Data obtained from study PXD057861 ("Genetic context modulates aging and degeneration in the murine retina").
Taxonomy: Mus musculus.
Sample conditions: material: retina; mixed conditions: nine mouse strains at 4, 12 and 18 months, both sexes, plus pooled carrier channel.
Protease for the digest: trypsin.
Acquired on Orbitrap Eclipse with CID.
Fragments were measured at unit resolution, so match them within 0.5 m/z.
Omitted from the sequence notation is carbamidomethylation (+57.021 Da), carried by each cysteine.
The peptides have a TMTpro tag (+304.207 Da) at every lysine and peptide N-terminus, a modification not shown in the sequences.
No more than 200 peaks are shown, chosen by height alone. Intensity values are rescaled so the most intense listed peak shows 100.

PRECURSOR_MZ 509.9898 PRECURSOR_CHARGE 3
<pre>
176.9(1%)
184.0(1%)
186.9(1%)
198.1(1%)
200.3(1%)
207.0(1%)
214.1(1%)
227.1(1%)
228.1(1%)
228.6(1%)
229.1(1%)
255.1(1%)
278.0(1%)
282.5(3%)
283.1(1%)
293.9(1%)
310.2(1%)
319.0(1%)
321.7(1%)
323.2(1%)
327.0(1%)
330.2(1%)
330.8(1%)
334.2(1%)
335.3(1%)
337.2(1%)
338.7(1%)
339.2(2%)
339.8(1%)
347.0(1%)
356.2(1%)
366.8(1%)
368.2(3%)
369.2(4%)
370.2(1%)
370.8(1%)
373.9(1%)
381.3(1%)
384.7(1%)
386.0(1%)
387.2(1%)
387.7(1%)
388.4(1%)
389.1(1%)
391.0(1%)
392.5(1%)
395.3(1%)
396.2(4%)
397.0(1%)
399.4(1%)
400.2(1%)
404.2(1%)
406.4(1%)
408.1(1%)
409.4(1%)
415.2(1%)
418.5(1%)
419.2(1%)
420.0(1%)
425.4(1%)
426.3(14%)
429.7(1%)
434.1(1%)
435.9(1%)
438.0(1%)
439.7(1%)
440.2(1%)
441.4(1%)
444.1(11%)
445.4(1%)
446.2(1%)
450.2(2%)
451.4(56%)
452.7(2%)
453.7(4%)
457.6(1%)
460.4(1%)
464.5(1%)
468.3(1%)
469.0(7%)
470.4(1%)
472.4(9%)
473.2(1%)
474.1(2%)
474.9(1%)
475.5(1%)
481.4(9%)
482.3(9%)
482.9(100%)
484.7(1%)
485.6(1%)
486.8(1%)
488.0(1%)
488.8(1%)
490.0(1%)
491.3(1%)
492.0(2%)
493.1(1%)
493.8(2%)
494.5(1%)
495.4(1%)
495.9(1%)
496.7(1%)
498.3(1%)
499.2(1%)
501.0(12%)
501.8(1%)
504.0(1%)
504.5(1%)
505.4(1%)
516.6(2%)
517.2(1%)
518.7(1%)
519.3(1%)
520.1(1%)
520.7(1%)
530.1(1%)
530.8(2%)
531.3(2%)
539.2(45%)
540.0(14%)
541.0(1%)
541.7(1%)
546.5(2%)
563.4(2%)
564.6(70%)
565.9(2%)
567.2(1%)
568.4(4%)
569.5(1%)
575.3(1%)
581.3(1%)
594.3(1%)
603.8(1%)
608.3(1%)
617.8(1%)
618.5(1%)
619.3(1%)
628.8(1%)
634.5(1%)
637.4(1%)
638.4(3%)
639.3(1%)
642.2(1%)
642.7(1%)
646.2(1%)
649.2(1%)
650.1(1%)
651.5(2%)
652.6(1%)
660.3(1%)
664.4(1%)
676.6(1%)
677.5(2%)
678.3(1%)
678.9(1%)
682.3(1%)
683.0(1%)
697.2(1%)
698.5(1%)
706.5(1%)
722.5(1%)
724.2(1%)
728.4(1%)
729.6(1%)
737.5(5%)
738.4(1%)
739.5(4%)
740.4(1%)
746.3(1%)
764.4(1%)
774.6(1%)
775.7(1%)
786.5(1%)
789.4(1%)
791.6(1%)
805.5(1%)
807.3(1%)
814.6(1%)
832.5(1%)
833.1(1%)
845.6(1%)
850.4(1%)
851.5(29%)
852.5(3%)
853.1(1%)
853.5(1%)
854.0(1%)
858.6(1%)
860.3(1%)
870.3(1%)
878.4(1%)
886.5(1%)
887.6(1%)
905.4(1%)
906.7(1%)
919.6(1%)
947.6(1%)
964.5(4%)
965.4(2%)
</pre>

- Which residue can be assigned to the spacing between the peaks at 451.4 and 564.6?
  The gap amounts to 113.2; the matching residue is leucine or isoleucine (L/I) at residue mass 113.1.

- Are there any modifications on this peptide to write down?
  Modifications to report: none.

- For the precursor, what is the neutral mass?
  1526.948 Da, the result of (m/z minus 1.00728) times 3.

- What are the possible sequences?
  FWVNILK
Match confidence: 0.99

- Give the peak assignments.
  y4^2+ at 396.2; b4^2+ at 426.3; y1 at 451.4; b5-H2O^2+ at 474.1; b5^2+ at 482.9; y6^2+ or b6^2+ at 539.2; y2 at 564.6; b2 at 638.4; b2 isotope at 639.3; b3 at 737.5; b3 isotope at 738.4; b4 at 851.5; b4 isotope at 852.5; b5 at 964.5; b5 isotope at 965.4